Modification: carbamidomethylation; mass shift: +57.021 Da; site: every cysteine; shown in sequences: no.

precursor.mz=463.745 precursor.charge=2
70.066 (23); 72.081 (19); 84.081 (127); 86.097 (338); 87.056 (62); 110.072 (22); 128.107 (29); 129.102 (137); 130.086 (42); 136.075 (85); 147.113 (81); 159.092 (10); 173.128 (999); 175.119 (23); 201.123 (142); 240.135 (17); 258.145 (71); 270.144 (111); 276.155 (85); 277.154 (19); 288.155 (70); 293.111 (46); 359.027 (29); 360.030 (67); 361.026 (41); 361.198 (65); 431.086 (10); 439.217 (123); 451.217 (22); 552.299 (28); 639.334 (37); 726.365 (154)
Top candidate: SLSSIYEK, confident
Modifications: none
Formula: C41H67N9O15
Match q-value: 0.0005
Source protein: Vitellogenin domain-containing protein (DPMN_192633, A0A9D4BFA6)
Protein's organism: Dreissena polymorpha
Observed mass: 925.475 Da
Stretches of unproven order: S1-L2
Annotation: 84.081: imm K-NH3; 86.097: imm L/I; 129.102: y(1)-H2O; 130.086: y(1)-NH3; 136.075: imm Y; 147.113: y(1); 173.128: a(2); 201.123: b(2); 258.145: y(2)-H2O; 270.144: b(3)-H2O; 276.155: y(2); 277.154: internal IY; 288.155: b(3); 293.111: internal YE; 439.217: y(3); 451.217: internal SSIY; 552.299: y(4); 639.334: y(5); 726.365: y(6)

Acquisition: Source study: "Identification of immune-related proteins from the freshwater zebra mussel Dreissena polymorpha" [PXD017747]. Sample from Dreissena polymorpha. The digest was prepared with trypsin. Acquisition instrument: Q Exactive HF.